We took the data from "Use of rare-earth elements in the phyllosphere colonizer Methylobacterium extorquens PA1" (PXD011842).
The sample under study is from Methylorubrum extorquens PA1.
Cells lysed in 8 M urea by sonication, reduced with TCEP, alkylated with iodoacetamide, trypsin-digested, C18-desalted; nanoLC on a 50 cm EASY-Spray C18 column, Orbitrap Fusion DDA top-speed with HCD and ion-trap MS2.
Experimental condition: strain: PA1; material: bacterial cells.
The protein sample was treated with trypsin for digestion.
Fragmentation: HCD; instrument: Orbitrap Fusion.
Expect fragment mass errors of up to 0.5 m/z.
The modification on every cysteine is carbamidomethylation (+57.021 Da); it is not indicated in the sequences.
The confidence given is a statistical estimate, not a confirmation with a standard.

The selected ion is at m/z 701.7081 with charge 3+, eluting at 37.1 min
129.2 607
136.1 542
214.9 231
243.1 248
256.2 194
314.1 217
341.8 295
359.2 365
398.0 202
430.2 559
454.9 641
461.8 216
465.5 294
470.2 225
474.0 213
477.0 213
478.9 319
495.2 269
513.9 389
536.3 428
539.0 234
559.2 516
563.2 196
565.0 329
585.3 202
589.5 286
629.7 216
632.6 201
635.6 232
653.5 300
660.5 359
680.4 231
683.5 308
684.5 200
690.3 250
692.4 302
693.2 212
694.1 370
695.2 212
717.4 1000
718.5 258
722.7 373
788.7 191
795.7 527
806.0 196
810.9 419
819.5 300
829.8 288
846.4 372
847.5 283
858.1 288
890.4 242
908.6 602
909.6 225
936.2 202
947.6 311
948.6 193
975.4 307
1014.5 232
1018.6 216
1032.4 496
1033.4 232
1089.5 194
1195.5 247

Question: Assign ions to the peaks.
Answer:
* 359.2 = y3
* 430.2 = y4
* 559.2 = y5
* 660.5 = y6
* 717.4 = y7
* 846.4 = y8
* 975.4 = y9
* 1032.4 = y10
* 1195.5 = y11
* 690.3 = y13(2+)
* 653.5 = b6
* 795.7 = b8
* 908.6 = b9
* 454.9 = b9(2+)
* 536.3 = b10(2+)
* 565.0 = b11(2+)
* 629.7 = b12(2+)
* 694.1 = b13(2+)
* 722.7 = b14(2+)
* 1014.5 = y10-H2O
* 589.5 = y11-H2O(2+)
* 635.6 = b6-H2O
* 136.1 = immonium Y
* 718.5 = y7 13C
* 909.6 = b9 13C
* 1033.4 = y10 13C

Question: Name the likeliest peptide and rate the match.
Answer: SKKPVIAAIYGEEGTEASPR
Match confidence: 0.99

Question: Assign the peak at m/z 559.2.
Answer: Assignment for m/z 559.2: y5, i.e. the last 5 residues (EASPR), charge 1+.

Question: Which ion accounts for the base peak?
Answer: You are looking at y7 at m/z 717.4, which corresponds to the last 7 residues (GTEASPR), charge 1+.

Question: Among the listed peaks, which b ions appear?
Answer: b6, b8, b9, b10, b11, b12, b13 and b14.

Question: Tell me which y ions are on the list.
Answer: y3, y4, y5, y6, y7, y8, y9, y10, y11 and y13.